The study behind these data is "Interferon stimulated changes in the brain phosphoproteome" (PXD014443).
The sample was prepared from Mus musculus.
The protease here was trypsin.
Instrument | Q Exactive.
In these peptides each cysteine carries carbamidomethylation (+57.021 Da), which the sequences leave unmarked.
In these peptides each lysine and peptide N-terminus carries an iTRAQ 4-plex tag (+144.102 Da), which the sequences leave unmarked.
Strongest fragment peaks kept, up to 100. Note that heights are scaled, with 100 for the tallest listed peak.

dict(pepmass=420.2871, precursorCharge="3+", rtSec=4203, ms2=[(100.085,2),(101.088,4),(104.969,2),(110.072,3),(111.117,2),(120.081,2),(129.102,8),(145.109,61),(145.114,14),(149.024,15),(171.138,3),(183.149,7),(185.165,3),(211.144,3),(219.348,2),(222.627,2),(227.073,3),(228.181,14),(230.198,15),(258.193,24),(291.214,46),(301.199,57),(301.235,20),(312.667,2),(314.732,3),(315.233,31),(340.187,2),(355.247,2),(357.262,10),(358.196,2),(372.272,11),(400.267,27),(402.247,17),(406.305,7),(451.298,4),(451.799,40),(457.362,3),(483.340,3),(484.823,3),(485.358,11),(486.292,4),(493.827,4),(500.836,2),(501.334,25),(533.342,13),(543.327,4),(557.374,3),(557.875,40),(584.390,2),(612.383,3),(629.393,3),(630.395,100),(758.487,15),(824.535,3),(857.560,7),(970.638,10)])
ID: IVKPLEK
Reliability: secure, 99%
Calculated mass: 1257.8386 Da | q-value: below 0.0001 | Protein match: Nestin (Nes, Q6P5H2)
Interpreted peaks: tag ion 145.109, internal PL-CO 183.149, internal PL 211.144, a1 230.198, b1 258.193, y1 291.214, b3^2 315.233, internal PLE 340.187, b4-NH3^2 355.247, b2 357.262, internal VK 372.272, y2-H2O 402.247, y5^2 451.799, internal KPL 483.340, b6^2 484.823, y6^2 501.334, y3 533.342, y4-H2O 612.383, y4 630.395